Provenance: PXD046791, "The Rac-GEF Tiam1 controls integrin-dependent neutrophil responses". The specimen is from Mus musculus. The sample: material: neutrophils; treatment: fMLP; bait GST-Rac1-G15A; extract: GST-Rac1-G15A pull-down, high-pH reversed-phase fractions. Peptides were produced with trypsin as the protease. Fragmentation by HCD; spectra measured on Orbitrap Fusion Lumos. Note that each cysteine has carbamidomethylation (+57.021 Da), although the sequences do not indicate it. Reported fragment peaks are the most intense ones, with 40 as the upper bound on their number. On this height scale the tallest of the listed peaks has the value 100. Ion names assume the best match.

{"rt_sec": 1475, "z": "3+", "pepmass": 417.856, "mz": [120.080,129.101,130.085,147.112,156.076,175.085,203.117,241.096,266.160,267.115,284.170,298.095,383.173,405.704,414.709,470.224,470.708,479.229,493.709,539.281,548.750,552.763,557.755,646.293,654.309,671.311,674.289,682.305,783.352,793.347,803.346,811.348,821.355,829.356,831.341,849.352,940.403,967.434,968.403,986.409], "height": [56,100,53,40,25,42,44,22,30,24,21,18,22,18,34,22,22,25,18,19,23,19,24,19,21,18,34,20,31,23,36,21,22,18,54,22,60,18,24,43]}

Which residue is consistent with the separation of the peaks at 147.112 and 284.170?
That is a gap of 137.058, so it matches histidine (H) (residue mass 137.059).

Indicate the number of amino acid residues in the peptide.
9 residues in total.

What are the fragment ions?
y(1) 147.112 | y(2) 284.170 | y(6)^2+ 414.709 | y(7)^2+ 479.229 | y(8)^2+ 552.763 | y(1)-H2O 129.101 | y(1)-NH3 130.085 | y(2)-H2O 266.160 | y(6)-H2O^2+ 405.704 | y(7)-H2O^2+ 470.224 | a(2) 267.115 | imm(F) 120.080

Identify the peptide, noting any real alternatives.
M[Oxidation]FEDRLCHK
Estimated confidence: near certain

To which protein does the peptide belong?
Glutathione S-transferase class-mu 26 kDa isozyme (P08515, Schistosoma japonicum), residues 132 to 140.